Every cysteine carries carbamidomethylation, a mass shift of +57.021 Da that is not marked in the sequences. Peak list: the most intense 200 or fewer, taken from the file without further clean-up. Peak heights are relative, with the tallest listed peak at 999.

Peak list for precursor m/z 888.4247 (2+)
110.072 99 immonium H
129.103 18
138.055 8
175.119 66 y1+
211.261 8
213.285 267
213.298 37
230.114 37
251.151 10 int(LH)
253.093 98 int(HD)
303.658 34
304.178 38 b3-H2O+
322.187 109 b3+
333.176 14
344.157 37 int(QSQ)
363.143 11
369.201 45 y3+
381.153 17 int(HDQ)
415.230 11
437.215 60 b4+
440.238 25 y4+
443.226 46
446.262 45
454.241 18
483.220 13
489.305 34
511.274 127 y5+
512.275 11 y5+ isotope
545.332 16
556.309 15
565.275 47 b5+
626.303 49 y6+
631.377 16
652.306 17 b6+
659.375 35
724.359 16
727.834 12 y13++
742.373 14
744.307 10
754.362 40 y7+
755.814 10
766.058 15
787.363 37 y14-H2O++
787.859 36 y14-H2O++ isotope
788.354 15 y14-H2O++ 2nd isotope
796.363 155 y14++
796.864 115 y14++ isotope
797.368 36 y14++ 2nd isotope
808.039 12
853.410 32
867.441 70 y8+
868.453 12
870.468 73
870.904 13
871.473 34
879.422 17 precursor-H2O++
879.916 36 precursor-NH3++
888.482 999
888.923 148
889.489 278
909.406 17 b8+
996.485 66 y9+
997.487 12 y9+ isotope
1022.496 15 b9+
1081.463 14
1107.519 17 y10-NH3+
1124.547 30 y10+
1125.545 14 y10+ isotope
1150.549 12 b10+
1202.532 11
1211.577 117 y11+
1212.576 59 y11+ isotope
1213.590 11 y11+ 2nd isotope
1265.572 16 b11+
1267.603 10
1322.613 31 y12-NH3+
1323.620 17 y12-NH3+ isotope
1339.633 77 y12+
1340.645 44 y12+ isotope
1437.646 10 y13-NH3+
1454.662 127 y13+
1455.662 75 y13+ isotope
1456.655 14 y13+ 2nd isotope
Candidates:
- ALHDQSQELQDAAGHR (high, 99%)
Modifications: none; Elemental formula: C72H114N26O27; Calculated monoisotopic mass: 1774.8347 Da; Explained intensity: 48%; Bonds covered: 13 of 15; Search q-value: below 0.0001; Taxon: Homo sapiens; Neutral mass: 1774.835 Da; Order taken from the database: A1-L2, G14-H15

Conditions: Sample details: material: SDS-PAGE gel band of immunoprecipitate; treatment: immunoprecipitation with monoclonal antibody; extract: antibody pull-down, in-gel digest. Protein digestion was performed with trypsin. Note that fragmentation was by HCD.